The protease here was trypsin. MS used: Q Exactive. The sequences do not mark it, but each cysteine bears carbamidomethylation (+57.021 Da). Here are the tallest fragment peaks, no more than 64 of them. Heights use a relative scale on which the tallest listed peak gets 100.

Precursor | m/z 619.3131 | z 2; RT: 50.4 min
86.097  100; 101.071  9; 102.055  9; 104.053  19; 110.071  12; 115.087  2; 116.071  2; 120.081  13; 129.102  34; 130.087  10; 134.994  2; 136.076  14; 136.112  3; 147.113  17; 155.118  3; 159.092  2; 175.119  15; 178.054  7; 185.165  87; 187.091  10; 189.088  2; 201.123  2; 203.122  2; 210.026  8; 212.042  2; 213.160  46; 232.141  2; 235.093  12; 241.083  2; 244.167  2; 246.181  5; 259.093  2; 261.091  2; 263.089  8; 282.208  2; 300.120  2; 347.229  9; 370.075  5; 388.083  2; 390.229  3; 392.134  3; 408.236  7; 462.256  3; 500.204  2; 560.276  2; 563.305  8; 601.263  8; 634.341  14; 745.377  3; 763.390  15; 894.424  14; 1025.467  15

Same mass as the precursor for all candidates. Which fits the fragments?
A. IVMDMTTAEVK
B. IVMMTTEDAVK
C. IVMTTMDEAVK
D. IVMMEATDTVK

It's D: IVMMEATDTVK. How many b and y ions does each candidate match? 5 for A, 6 for B, 5 for C and 10 for D.

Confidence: very high, 99%
Ions assigned:
147.113 y1
246.181 y2
347.229 y3
462.256 y4
563.305 y5
634.341 y6
763.390 y7
894.424 y8
1025.467 y9
213.160 b2
129.102 y1-H2O
130.087 y1-NH3
745.377 y7-H2O
185.165 a2
201.123 internal TV
235.093 internal MM-CO
261.091 internal ME
263.089 internal MM
392.134 internal MME
86.097 immonium L/I
102.055 immonium E
104.053 immonium M